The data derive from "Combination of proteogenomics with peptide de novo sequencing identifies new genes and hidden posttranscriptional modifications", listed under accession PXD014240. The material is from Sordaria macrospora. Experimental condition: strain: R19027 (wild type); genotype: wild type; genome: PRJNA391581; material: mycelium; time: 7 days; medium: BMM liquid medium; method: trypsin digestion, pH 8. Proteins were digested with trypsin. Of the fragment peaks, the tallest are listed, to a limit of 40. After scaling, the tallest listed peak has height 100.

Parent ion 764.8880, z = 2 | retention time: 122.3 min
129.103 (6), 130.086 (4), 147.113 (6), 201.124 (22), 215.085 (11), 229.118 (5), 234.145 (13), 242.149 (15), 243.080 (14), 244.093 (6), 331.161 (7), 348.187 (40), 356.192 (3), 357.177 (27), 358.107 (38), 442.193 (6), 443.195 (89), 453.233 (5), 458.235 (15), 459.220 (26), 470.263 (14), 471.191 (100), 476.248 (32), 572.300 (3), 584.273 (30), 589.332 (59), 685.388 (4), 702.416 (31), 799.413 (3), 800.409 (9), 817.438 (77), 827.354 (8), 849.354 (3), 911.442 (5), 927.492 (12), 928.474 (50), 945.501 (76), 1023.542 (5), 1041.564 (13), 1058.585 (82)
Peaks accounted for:
b4	471.191
a4	443.195
y9	1058.585
y7	817.438
y8	945.501
y5	589.332
y8-NH3	928.474
y3	348.187
b3	358.107
y4	476.248
y6	702.416
b5	584.273
int(LQD)	357.177
y4-NH3	459.220
int(DI-CO)	201.124
int(LQ)	242.149
y4-H2O	458.235
int(DILQ)	470.263
b2	243.080
y9-NH3	1041.564
y2	234.145
y8-H2O	927.492
a2	215.085
y7-NH3	800.409
b7	827.354
y3-NH3	331.161
y1-H2O	129.103
y1	147.113
int(QD)	244.093
int(DI)	229.118
y6-NH3	685.388
y1-NH3	130.086
int(LQN)	356.192
y5-NH3	572.300
Rank 1: C(pyrocam)VDILQDILQNSK
Probability correct: 75%
Measured neutral mass: 1527.761 Da